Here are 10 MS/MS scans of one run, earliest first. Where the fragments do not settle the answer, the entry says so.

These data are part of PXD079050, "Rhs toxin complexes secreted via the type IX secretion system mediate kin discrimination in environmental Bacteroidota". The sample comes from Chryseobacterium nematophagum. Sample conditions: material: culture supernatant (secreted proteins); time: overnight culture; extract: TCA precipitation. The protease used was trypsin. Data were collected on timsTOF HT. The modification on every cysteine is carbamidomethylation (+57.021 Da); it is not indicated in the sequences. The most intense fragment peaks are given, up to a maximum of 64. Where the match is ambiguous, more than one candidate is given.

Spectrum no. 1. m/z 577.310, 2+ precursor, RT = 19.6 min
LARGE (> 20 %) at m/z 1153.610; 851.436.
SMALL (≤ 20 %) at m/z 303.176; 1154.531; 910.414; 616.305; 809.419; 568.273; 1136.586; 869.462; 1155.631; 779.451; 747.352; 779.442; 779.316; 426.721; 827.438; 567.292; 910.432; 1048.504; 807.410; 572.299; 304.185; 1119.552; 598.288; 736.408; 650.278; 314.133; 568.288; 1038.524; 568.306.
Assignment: GNIPRPTDQR
Match confidence: 0.90
Alternatives: none in contention
Matched peaks: 303.176 (y2); 314.133 (internal PTD); 426.721 (y7-17^2); 567.292 (internal PRPTD); 568.306 (precursor-18^2); 598.288 (y5-18); 616.305 (y5); 736.408 (b7); 851.436 (b8); 869.462 (y7); 1153.610 (precursor)
Probably mixed in: NKYEDEINK (2+, m/z 576.78): 650.278 (b5); 747.352 (y6); 779.316 (b6); 910.414 (y7)

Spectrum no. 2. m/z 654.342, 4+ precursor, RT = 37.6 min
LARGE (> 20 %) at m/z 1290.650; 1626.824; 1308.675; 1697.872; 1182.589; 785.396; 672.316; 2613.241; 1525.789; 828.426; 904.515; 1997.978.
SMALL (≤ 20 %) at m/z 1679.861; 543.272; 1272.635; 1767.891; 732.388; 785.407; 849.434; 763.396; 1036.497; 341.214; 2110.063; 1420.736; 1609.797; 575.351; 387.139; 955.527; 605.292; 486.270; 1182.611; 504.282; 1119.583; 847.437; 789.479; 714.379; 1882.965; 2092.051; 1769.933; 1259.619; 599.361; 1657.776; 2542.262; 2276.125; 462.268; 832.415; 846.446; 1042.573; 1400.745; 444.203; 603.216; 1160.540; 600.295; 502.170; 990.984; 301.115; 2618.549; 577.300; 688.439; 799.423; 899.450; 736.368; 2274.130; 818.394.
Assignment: QLVYLDNAATSQKPNSVLEVCHK
Match confidence: 0.99
Alternatives: none in contention
Matched peaks: 301.115 (internal DNA); 341.214 (b3); 444.203 (y3); 486.270 (b4-18); 504.282 (b4); 543.272 (y4); 599.361 (b5-18); 672.316 (y5); 714.379 (b6-18); 732.388 (b6); 763.396 (y13^2); 785.396 (y6); 828.426 (b7-18); 846.446 (b7); 849.434 (y15^2); 899.450 (b8-18); 990.984 (y18-17^2); 1182.589 (y10); 1420.736 (y12-18); 1525.789 (y13); 1609.797 (y14-17); 1626.824 (y14); 1679.861 (y15-18); 1697.872 (y15); 1882.965 (y17); 1997.978 (y18); 2274.130 (y20)

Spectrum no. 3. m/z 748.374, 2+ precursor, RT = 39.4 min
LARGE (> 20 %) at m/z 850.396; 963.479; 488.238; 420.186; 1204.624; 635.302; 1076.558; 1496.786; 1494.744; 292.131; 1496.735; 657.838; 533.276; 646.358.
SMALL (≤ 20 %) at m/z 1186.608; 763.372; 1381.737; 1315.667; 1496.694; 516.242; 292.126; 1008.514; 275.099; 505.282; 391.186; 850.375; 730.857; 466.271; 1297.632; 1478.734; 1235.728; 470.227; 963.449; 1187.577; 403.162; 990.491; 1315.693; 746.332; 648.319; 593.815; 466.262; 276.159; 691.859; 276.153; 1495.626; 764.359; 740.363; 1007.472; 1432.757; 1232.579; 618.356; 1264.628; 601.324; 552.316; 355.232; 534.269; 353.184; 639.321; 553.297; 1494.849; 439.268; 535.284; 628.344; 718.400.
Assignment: YQQLLSQFPDEK
Match confidence: 0.99
Alternatives: none in contention
Matched peaks: 275.099 (b2-17); 276.153 (y2); 292.131 (b2); 355.232 (internal QLL); 391.186 (y3); 403.162 (b3-17); 420.186 (b3); 470.227 (y4-18); 488.238 (y4); 505.282 (a4); 516.242 (b4-17); 533.276 (b4); 593.815 (y10-18^2); 628.344 (b5-18); 635.302 (y5); 646.358 (b5); 657.838 (y11-18^2); 746.332 (y6-17); 763.372 (y6); 850.396 (y7); 963.479 (y8); 990.491 (b8-18); 1008.514 (b8); 1076.558 (y9); 1186.608 (y10-18); 1187.577 (y10-17); 1204.624 (y10); 1315.667 (y11-17)

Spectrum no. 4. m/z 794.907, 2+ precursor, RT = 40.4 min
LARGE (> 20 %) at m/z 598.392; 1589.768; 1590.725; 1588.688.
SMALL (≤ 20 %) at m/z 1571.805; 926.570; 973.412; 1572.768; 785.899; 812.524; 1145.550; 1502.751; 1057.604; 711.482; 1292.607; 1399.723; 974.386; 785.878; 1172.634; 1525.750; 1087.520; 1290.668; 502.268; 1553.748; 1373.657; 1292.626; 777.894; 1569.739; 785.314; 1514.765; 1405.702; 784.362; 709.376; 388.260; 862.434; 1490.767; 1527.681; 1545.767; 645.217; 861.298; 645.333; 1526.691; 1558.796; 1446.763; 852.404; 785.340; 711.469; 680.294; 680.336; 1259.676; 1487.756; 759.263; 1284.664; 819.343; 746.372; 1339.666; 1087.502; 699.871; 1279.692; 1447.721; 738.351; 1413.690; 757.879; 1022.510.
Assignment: GNTGSDMNTIPIGAIK
Match confidence: 0.99
Alternatives: none in contention
Matched peaks: 388.260 (y4); 598.392 (y6); 709.376 (y14^2); 711.482 (y7); 757.879 (y15-17^2); 759.263 (b8-18); 785.899 (precursor-18^2); 812.524 (y8); 861.298 (b9-17); 926.570 (y9); 973.412 (b10-18); 974.386 (b10-17); 1057.604 (y10); 1172.634 (y11); 1259.676 (y12); 1399.723 (y14-18); 1514.765 (y15-17)

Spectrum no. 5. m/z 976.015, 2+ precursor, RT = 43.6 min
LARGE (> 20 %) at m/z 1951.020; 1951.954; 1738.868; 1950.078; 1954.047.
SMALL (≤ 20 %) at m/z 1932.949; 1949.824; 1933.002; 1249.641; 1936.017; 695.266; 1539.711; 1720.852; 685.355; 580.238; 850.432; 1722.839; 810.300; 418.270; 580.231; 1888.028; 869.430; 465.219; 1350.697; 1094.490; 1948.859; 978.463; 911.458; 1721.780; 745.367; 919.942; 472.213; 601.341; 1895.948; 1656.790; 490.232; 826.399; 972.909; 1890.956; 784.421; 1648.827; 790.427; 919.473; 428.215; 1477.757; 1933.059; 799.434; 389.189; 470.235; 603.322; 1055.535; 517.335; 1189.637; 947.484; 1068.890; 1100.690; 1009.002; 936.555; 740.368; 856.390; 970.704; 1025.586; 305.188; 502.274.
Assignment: LVPYQTPEEITEKFTR
Match confidence: 0.90
Alternatives: none in contention
Matched peaks: 601.341 (b5); 685.355 (b6-17); 799.434 (b7); 911.458 (b8-17); 919.473 (y15^2); 1249.641 (y10); 1350.697 (y11); 1720.852 (y14-18); 1738.868 (y14); 1951.020 (precursor)

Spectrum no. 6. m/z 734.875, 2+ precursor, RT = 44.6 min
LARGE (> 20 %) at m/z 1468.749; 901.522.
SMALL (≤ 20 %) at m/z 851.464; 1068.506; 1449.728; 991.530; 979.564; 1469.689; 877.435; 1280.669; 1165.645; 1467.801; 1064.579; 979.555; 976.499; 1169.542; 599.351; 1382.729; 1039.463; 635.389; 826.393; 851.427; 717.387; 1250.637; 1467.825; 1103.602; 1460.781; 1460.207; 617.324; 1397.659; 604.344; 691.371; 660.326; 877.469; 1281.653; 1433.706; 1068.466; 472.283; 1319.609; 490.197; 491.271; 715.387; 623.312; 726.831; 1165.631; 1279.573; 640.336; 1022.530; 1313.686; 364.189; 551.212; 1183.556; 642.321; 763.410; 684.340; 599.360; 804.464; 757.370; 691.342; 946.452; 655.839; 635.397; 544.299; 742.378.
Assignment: STDWKDTFSIIR
Match confidence: 0.90
Alternatives: none in contention
Matched peaks: 490.197 (b4); 635.389 (y5); 691.371 (y11^2); 851.464 (y7); 979.555 (y8); 1068.466 (b9); 1165.631 (y9); 1280.669 (y10); 1468.749 (precursor)

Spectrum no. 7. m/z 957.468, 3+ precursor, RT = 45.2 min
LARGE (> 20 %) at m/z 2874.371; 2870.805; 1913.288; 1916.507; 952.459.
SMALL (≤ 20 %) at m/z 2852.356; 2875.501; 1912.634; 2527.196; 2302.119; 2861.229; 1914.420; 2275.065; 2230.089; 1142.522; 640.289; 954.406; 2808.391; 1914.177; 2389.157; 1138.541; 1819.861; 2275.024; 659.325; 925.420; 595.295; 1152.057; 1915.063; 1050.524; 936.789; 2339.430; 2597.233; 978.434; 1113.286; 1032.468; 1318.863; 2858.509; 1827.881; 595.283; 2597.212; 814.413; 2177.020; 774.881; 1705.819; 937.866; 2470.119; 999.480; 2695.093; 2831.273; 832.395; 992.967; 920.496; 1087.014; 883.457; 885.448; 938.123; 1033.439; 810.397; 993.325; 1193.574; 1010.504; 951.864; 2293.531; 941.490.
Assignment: ICASHAGLTLGEDGATHQVLEDIGM(+15.99)MK
Match confidence: 0.45
Alternatives: ICASHAGLTLGEDGATHQVLEDIGMM(+15.99)K (0.40)
Too few site-determining ions to place the modification firmly.
Matched peaks (best match): 595.295 (y5); 640.289 (b6); 810.397 (b8); 952.459 (y8); 1138.541 (b22^2); 1819.861 (b18); 2302.119 (y22); 2389.157 (b23); 2597.233 (y25)

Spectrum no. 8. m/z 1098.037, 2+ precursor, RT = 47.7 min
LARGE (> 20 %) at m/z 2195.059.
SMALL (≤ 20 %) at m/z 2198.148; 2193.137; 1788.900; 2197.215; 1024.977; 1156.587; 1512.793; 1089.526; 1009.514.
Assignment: SGDFFEVEKFPTASYEITK
Match confidence: 0.90
Alternatives: none in contention
Matched peaks: 1009.514 (y9); 1024.977 (b18^2); 1089.526 (precursor-17^2); 1156.587 (y10); 1512.793 (y13); 1788.900 (y15); 2195.059 (precursor)

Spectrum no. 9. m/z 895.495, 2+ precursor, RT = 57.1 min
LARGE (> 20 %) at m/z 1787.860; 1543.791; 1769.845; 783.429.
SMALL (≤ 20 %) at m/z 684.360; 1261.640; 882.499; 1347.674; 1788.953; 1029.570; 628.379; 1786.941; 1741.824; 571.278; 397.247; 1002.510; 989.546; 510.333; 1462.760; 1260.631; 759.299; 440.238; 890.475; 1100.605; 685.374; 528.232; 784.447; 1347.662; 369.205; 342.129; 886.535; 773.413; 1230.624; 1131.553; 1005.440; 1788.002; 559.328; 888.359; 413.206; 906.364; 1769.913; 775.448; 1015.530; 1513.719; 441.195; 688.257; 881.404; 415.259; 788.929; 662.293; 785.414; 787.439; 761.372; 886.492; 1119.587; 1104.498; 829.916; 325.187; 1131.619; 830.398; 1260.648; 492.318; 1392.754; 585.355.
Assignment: TLLSIGSEVDFPVVASR
Match confidence: 0.90
Alternatives: none in contention
Matched peaks: 397.247 (b4-18); 415.259 (b4); 510.333 (b5-18); 585.355 (b6); 628.379 (y6); 775.448 (y7); 783.429 (b8-18); 882.499 (b9-18); 886.492 (precursor-18^2); 890.475 (y8); 989.546 (y9); 1015.530 (b10); 1462.760 (y14)

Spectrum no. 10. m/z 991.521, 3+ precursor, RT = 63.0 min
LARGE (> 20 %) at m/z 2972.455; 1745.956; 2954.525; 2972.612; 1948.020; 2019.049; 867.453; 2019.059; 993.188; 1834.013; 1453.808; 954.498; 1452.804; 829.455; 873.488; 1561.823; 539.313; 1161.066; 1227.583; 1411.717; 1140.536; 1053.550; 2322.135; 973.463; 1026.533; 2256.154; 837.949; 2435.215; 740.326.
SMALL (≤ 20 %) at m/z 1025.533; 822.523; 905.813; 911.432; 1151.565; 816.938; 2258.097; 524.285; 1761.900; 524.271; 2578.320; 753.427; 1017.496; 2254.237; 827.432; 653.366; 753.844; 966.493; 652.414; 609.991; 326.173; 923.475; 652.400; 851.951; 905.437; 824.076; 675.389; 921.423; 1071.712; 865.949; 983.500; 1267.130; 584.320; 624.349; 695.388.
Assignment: LGSPLAIGIGDKEYFIASDASPFVEFTK
Match confidence: 0.90
Alternatives: none in contention
Matched peaks: 524.271 (y4); 539.313 (b6); 652.400 (b7); 822.523 (b9); 829.455 (b16-17^2); 837.949 (b16^2); 867.453 (y7); 873.488 (b17^2); 954.498 (y8); 1025.533 (y9); 1026.533 (y9+i); 1053.550 (b21^2); 1140.536 (y10); 1161.066 (y21^2); 1227.583 (y11); 1411.717 (y13); 1561.823 (b15); 1745.956 (b17); 1948.020 (b19); 2019.049 (b20); 2578.320 (b25)